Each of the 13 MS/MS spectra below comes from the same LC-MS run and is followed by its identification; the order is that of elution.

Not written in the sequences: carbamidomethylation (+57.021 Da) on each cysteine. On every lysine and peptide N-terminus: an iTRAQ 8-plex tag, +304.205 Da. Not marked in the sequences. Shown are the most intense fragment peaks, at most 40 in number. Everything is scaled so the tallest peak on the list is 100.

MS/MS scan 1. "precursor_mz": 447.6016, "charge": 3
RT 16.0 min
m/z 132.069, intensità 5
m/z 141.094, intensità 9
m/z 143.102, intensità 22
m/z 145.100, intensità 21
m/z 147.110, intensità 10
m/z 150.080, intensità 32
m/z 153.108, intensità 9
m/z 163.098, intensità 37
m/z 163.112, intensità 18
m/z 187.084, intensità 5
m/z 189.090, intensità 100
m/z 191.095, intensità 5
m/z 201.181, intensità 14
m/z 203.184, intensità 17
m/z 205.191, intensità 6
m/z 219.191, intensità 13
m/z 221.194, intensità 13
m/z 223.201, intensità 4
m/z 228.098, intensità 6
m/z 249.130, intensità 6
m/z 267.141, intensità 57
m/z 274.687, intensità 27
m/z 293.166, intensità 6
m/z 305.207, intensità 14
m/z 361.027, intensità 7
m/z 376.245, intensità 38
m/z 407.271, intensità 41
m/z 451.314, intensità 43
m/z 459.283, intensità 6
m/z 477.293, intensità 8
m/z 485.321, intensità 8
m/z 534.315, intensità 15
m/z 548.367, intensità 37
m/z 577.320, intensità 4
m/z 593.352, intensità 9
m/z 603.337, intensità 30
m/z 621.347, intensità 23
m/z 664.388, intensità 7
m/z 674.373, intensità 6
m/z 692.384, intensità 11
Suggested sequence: ATGSATPK, 99%
Molecular formula: C44[13C]14H101N15[15N]2O18
Backbone bonds with an ion: 7 of 7
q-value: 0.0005
Explained peaks:
y_1	451.31
y_2	548.37
y_2++	274.69
b_1	376.25
b_2	477.29
b_3	534.32
b_4	621.35
b_5	692.38
b_2-H2O	459.28
b_4-H2O	603.34
b_5-H2O	674.37
a_4	593.35
a_5	664.39

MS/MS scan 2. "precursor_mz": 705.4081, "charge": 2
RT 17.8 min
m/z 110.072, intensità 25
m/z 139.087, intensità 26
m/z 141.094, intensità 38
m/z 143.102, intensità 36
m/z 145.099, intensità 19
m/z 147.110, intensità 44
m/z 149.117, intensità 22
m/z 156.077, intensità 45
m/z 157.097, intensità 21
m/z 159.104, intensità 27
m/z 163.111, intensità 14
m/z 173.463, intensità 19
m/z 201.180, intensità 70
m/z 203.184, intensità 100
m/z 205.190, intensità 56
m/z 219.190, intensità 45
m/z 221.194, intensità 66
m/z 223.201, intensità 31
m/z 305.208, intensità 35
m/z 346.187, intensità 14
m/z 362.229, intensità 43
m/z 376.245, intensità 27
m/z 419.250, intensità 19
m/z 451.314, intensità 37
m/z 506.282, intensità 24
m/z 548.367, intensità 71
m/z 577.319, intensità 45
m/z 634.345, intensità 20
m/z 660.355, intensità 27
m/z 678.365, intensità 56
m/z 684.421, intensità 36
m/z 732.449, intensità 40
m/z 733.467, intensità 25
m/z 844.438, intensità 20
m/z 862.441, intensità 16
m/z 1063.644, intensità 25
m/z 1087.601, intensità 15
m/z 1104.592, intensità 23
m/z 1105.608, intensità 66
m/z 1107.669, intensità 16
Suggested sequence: GGSATPSPK, 99%
Molecular formula: C47[13C]14H104N16[15N]2O19
Backbone bonds with an ion: 7 of 8
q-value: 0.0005
Explained peaks:
y_1	451.31
y_2	548.37
y_4	732.45
b_1	362.23
b_2	419.25
b_3	506.28
b_4	577.32
b_5	678.37
b_7	862.44
b_5-H2O	660.36
b_7-H2O	844.44
cleaved tag	305.21

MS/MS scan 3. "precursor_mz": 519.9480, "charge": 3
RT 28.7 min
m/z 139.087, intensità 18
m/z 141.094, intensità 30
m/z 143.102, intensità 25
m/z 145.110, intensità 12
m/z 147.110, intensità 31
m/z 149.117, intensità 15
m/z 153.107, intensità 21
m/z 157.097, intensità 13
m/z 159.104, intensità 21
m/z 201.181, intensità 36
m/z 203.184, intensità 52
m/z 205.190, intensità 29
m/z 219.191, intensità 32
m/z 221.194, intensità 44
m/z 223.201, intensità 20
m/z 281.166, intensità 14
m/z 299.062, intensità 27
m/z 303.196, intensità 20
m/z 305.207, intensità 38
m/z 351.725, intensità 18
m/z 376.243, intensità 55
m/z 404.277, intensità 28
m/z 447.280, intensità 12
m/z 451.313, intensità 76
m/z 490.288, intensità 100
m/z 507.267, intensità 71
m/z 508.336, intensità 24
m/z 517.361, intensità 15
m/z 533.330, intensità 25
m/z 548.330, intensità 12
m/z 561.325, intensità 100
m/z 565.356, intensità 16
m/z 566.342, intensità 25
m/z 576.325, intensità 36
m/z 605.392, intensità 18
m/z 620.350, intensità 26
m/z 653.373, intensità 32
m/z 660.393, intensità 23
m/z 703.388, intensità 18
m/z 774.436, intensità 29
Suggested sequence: ANAVNMSDK, 90%
Molecular formula: C51[13C]14H112N18[15N]2O21S
Backbone bonds with an ion: 8 of 8
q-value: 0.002
Explained peaks:
y_1	451.31
y_2	566.34
y_3	653.37
b_1	376.24
b_2	490.29
b_3	561.33
b_4	660.39
b_5	774.44
y_2-H2O	548.33
a_3	533.33

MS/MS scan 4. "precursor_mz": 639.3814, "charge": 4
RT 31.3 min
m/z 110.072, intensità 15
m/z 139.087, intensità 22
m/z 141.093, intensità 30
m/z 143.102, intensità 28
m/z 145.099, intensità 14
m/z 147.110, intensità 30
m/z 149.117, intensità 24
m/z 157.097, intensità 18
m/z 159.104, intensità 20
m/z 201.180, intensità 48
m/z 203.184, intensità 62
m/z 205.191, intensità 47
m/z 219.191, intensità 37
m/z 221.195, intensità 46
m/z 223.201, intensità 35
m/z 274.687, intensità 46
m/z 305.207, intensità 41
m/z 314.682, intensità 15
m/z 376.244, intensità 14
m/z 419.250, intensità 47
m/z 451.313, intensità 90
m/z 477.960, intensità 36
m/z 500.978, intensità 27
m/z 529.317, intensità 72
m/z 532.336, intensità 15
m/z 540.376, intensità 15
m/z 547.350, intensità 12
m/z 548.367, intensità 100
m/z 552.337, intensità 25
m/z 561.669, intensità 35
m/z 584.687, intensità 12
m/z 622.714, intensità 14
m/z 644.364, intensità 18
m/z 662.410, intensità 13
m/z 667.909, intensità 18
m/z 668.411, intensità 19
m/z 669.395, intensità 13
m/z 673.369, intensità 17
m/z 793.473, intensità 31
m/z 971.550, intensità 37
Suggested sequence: ACRPIKPPGPPINPK, 90%
Molecular formula: C95[13C]21H196N31[15N]3O27S
Backbone bonds with an ion: 8 of 14
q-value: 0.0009
Explained peaks:
y_1	451.31
y_2	548.37
y_2++	274.69
y_3	662.41
b_1	376.24
b_6++	667.91
b_7+++	477.96
b_9++	793.47
b_9+++	529.32
b_10+++	561.67
b_6++ iso1	668.41

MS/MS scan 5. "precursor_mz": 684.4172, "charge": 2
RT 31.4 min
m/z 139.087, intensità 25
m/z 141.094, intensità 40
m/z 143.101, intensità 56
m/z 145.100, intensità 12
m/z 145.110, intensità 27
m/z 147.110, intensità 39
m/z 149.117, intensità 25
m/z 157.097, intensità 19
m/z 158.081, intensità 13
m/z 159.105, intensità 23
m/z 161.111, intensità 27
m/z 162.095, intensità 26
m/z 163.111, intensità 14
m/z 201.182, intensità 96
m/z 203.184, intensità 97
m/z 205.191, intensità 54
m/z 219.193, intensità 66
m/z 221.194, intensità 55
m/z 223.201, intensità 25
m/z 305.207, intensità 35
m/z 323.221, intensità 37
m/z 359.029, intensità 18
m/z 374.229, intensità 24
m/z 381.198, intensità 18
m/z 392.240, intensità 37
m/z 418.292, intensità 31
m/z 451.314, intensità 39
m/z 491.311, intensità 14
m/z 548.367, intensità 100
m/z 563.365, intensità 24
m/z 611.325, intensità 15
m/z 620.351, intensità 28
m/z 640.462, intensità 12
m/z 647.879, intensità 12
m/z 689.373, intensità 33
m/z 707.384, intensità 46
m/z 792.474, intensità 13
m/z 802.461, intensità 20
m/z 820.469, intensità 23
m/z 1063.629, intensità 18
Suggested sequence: SVESIPK, 99%
Molecular formula: C47[13C]14H106N14[15N]2O18
Backbone bonds with an ion: 6 of 6
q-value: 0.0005
Explained peaks:
y_1	451.31
y_2	548.37
b_1	392.24
b_2	491.31
b_3	620.35
b_4	707.38
b_5	820.47
b_4-H2O	689.37
b_5-H2O	802.46
a_5	792.47

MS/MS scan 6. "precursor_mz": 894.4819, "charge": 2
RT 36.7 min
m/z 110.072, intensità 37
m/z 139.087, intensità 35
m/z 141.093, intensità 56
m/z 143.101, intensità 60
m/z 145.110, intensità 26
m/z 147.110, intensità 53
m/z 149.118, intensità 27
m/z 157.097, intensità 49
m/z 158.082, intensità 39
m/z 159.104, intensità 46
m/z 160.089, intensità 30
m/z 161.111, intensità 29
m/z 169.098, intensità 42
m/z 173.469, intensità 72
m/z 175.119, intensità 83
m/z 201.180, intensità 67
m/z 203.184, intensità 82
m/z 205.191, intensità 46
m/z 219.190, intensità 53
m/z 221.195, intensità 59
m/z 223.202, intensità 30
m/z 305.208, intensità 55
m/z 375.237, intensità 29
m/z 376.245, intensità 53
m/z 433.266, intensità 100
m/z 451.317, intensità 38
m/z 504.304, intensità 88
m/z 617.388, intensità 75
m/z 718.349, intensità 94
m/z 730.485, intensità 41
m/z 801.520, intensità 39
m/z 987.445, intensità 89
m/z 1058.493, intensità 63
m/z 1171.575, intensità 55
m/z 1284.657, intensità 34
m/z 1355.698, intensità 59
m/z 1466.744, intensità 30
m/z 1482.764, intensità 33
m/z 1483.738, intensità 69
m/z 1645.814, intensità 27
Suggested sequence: QALIAPGDAESQQR, 99%
Molecular formula: C68[13C]7H126N23[15N]O26
Backbone bonds with an ion: 7 of 13
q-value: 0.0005
Explained peaks:
y_1	175.12
y_6	718.35
y_9	987.45
y_10	1058.49
y_11	1171.58
y_12	1284.66
y_13	1355.70
b_1	433.27
b_2	504.30
b_3	617.39
b_4	730.49
b_5	801.52

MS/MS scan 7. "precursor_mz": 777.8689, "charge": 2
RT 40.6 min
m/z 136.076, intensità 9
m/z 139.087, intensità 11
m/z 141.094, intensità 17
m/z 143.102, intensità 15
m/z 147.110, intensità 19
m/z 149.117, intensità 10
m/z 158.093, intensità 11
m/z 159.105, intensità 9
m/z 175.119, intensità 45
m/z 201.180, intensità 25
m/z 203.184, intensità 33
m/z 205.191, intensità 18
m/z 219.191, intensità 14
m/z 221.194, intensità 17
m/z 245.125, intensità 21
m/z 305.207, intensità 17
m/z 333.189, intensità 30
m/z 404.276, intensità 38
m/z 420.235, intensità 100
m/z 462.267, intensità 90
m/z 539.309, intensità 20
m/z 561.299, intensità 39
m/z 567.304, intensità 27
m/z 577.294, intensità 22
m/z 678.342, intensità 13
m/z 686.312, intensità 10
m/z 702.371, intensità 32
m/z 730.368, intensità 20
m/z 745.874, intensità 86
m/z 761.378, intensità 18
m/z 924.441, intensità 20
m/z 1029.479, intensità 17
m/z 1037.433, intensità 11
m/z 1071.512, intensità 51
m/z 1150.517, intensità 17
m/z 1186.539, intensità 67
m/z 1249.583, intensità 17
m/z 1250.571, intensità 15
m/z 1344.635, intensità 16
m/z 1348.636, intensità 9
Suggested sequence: DFYM(+15.99)TDSISR, 99%
Molecular formula: C60[13C]7H103N16[15N]O23S
Backbone bonds with an ion: 7 of 9
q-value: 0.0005
Explained peaks:
y_1	175.12
y_4	462.27
y_5	577.29
y_6	678.34
b_1	420.24
b_2	567.30
b_3	730.37
y_1-NH3	158.09
y_2-NH3	245.13
y_7-CH4SO	761.38
y_8-CH4SO	924.44
y_9-CH4SO	1071.51
b_6-CH4SO	1029.48
a_2	539.31
a_3	702.37
precursor-CH4SO++	745.87
Imm-Y	136.08

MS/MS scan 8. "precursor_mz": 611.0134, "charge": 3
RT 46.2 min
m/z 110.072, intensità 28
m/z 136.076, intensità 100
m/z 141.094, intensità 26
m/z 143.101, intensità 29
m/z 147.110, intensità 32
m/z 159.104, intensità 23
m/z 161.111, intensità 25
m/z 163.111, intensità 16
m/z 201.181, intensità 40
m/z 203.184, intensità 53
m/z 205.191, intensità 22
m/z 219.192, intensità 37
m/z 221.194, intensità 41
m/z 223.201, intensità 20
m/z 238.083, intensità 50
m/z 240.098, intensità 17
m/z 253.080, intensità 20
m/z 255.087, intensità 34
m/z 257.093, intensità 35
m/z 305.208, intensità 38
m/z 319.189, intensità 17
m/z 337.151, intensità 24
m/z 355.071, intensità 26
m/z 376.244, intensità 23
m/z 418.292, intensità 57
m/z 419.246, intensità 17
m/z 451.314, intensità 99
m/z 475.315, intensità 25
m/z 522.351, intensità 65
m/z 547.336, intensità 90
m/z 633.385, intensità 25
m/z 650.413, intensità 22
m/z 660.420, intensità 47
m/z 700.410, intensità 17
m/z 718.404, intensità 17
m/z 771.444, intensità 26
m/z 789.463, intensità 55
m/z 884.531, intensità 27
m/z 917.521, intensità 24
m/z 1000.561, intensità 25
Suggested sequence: LELEQTYQAK, 99%
Molecular formula: C68[13C]14H135N19[15N]2O25
Backbone bonds with an ion: 8 of 9
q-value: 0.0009
Explained peaks:
y_1	451.31
y_2	522.35
y_3	650.41
b_1	418.29
b_2	547.34
b_3	660.42
b_4	789.46
b_5	917.52
y_3-NH3	633.39
b_4-H2O	771.44
b_6-H2O	1000.56
Imm-Y	136.08

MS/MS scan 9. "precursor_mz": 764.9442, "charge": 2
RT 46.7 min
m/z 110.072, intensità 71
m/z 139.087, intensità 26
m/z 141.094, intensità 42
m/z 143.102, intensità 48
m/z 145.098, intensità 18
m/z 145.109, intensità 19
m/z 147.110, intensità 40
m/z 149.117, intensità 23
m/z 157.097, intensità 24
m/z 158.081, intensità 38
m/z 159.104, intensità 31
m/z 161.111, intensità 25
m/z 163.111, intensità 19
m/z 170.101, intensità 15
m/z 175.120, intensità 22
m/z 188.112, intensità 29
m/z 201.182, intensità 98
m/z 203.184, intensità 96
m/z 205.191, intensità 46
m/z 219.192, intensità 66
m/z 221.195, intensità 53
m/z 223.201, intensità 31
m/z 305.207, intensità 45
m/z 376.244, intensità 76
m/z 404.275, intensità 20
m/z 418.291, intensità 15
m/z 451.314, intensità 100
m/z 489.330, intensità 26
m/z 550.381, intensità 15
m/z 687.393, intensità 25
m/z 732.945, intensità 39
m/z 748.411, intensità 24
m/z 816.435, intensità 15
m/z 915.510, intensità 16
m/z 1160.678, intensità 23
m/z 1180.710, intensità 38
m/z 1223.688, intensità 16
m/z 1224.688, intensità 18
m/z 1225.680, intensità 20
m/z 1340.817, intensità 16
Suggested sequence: ALM(+15.99)DEVVK, 98%
Molecular formula: C53[13C]14H117N15[15N]2O20S
Backbone bonds with an ion: 4 of 7
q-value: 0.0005
Explained peaks:
y_1	451.31
y_2	550.38
b_1	376.24
b_2	489.33
b_5-CH4SO	816.44
b_6-CH4SO	915.51
precursor-CH4SO++	732.95

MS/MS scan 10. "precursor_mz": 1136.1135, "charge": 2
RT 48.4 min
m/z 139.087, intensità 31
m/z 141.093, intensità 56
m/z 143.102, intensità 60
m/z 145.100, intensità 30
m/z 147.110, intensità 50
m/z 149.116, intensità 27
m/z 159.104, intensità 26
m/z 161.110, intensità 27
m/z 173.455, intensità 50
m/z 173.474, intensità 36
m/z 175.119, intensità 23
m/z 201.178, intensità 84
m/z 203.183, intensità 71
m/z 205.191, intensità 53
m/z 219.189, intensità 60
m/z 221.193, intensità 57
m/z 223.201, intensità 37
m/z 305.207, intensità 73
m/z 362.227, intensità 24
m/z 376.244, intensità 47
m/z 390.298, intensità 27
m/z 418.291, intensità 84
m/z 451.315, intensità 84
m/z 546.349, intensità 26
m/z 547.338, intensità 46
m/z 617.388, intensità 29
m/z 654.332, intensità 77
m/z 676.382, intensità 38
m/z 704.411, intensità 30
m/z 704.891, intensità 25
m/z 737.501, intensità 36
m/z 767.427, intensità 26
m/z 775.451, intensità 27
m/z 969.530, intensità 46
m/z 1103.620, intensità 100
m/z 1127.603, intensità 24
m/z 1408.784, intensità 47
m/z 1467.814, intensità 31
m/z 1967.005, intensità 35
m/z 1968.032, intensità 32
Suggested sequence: LEEAGGASSVQIEMNK, 90%
Molecular formula: C82[13C]14H163N25[15N]2O33S
Backbone bonds with an ion: 4 of 15
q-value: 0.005
Explained peaks:
y_1	451.32
b_1	418.29
b_2	547.34
b_3	676.38
a_1	390.30
precursor-NH3++	1127.60

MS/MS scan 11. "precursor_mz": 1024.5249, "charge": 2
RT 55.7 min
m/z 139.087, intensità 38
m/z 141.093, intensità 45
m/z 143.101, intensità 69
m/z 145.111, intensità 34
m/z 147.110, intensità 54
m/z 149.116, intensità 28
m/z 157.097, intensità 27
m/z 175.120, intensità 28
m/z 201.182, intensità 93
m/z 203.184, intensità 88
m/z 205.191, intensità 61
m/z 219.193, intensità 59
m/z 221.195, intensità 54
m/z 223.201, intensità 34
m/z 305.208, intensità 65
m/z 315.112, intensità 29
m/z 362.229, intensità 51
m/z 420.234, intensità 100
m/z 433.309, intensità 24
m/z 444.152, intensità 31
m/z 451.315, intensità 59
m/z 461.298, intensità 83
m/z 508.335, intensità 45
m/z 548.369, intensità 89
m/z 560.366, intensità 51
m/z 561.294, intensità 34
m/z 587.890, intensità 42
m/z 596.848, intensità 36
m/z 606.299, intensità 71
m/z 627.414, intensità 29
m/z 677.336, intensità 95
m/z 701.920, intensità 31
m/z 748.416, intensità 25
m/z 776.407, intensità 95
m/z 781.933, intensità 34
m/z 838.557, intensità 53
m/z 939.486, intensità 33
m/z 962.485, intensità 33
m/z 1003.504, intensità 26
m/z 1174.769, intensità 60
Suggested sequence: DGEAVWFGCDVGK, 99%
Molecular formula: C77[13C]14H138N22[15N]2O27S
Backbone bonds with an ion: 8 of 12
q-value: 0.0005
Explained peaks:
y_1	451.32
y_2	508.34
y_6	939.49
b_1	420.23
b_3	606.30
b_4	677.34
b_5	776.41
b_6	962.49
cleaved tag	305.21

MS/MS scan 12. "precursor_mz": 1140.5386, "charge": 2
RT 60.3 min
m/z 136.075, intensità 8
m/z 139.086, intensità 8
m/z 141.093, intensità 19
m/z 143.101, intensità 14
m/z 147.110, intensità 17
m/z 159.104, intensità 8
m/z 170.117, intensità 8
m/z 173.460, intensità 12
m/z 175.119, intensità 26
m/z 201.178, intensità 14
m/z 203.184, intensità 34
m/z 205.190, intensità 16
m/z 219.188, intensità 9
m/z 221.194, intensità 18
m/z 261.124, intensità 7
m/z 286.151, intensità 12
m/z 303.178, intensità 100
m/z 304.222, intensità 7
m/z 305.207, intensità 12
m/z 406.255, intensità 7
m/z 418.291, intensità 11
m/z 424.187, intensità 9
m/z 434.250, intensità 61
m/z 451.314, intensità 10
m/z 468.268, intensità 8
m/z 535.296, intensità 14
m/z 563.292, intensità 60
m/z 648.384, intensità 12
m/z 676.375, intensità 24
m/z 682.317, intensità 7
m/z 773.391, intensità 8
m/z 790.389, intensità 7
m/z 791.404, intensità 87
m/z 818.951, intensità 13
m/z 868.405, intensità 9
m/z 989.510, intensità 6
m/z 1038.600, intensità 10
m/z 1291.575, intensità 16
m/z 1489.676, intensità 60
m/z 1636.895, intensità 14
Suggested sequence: EEIDPTPYYWYTDQR, 99%
Molecular formula: C98[13C]7H146N23[15N]O33
Backbone bonds with an ion: 9 of 14
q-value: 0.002
Explained peaks:
y_1	175.12
y_2	303.18
y_5	682.32
y_6	868.41
y_9	1291.58
y_11	1489.68
b_1	434.25
b_2	563.29
b_3	676.38
b_4	791.40
b_6	989.51
y_2-NH3	286.15
b_4-H2O	773.39
a_1	406.26
a_2	535.30
a_3	648.38
internal-PY	261.12
internal-PYY	424.19
Imm-Y	136.08

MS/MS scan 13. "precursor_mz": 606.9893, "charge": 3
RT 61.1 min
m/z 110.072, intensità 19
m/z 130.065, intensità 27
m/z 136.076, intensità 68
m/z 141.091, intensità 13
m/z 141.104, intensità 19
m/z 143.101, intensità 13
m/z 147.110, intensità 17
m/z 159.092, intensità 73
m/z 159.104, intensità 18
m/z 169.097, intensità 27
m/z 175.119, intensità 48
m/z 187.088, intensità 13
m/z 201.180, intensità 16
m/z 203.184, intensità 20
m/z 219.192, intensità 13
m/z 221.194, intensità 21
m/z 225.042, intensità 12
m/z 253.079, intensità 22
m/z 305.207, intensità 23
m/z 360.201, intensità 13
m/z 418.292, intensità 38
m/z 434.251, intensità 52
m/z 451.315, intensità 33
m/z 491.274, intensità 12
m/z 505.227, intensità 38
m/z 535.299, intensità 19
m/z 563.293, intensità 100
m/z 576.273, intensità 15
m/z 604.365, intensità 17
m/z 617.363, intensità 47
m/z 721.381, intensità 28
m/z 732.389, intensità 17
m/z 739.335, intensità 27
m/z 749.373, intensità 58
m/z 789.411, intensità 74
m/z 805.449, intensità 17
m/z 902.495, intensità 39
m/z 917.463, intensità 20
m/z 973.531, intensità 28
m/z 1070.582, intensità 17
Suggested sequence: EEWPALGDSEILR, 99%
Molecular formula: C74[13C]7H127N20[15N]O26
Backbone bonds with an ion: 9 of 12
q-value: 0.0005
Explained peaks:
y_1	175.12
y_5	617.36
y_6	732.39
y_7	789.41
y_8	902.50
y_9	973.53
y_10	1070.58
b_1	434.25
b_2	563.29
b_3	749.37
b_5	917.46
a_2	535.30
a_3	721.38
internal-PA-CO	141.10
internal-PA	169.10
Imm-W	159.09
Probable co-eluting peptide: LWSNYLYTDNAR [z=3] - y_3 360.20, y_5 576.27, y_6 739.34, b_4 805.45

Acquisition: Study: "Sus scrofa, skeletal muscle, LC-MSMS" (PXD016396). The biological material was derived from Sus scrofa domesticus. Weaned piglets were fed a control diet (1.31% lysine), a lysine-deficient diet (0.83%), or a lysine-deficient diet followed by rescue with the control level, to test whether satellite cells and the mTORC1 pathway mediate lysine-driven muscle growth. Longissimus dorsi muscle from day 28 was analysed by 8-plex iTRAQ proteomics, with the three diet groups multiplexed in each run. Conditions of this sample: run type: fraction series; strain: Duroc x Landrace x Large White crossbred; material: longissimus dorsi skeletal muscle; multiplexed diets: control (1.31% lysine), lysine deficiency (0.83% lysine), lysine rescue, pooled reference; fraction: 10. The proteins had been digested by trypsin. Tandem mass spectra were obtained on Orbitrap Fusion by means of HCD fragmentation.